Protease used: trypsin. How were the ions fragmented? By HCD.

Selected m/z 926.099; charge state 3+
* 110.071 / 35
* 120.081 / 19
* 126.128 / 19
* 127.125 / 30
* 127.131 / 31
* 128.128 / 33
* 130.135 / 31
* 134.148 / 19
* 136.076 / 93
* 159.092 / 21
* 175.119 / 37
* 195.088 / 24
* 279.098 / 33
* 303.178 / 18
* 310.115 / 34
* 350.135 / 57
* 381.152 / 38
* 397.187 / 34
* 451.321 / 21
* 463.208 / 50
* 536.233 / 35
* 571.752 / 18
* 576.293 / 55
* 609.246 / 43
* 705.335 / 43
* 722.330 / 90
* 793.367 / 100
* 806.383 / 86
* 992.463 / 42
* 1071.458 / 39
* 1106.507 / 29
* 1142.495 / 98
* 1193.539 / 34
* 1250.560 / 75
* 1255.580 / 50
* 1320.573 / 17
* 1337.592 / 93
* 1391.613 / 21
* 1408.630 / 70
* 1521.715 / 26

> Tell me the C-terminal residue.
Arginine, i.e. R.

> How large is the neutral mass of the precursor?
(m/z − 1.00728) × 3 = 2775.275 Da.

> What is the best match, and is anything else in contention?
GHDAPMIAYDALLASGSNWTELC[+57.0215]QR (confidence 0.99)

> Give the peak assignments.
175.119  y1+
303.178  y2+
463.208  y3+
576.293  y4+
705.335  y5+
806.383  y6+
992.463  y7+
1106.507  y8+
1193.539  y9+
1250.560  y10+
1337.592  y11+
1408.630  y12+
1521.715  y13+
195.088  b2+
310.115  b3+
381.152  b4+
609.246  b6+
722.330  b7+
793.367  b8+
397.187  b8++
1071.458  b10+
536.233  b10++
1142.495  b11+
571.752  b11++
1255.580  b12+
1320.573  y11-NH3+
1391.613  y12-NH3+
279.098  internal YD
350.135  internal AYD
110.071  Imm-H
136.076  Imm-Y
159.092  Imm-W

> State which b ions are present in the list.
b2, b3, b4, b6, b7, b8, b10, b11 and b12.

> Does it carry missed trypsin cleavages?
Missed cleavages: none.

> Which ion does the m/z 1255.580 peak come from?
The m/z 1255.580 peak is b12+, meaning the first 12 residues (GHDAPMIAYDAL), charge 1+.